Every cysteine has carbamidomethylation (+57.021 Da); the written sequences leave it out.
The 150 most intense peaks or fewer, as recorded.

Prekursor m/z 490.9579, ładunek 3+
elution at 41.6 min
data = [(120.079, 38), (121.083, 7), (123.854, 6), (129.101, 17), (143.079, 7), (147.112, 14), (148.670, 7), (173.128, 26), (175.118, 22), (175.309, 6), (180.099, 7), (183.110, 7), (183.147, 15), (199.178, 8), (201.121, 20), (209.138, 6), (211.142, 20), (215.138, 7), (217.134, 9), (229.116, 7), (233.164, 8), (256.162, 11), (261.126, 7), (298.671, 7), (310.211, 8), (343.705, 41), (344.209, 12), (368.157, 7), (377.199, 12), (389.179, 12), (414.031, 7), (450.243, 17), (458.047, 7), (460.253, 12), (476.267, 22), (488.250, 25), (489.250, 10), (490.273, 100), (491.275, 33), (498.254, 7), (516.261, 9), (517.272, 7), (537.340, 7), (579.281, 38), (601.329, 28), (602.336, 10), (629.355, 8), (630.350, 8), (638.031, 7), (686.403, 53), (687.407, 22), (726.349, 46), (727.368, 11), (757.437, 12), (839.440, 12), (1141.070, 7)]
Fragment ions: 147.112 [y1 +K], 377.199 [y3 +TE], 476.267 [y4 +V], 686.403 [y6 +PI], 343.705 [y6^2], 757.437 [y7 +A], 261.126 [b2 +LM[Oxidation]], 389.179 [b3 +Q], 488.250 [b4 +V], 601.329 [b5 +I], 129.101 [y1-18], 180.099 [y3-18^2], 460.253 [a4], 310.211 [int PIV], 344.209 [y6^2 iso1], 489.250 [b4 iso1], 602.336 [b5 iso1], 687.407 [y6 iso1]
Best hit: LM[Oxidation]QVILAPIVTEK, almost certain
Molecular formula: C67H119N15O19S | Theoretical neutral mass: 1469.8527 Da | Error: -0.6 ppm | Measured neutral mass: 1469.852 Da | Residues whose order the peaks leave open: L1-M2, P8-I9, T11-E12
Likely co-fragmented peptide: AALFEAFGR [z=2] - 143.079 [b2], 175.118 [y1], 256.162 [b3], 450.243 [y4], 579.281 [y5], 726.349 [y6]

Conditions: The peptides result from digestion with trypsin. Fragmentation: HCD; instrument: Orbitrap Exploris 480.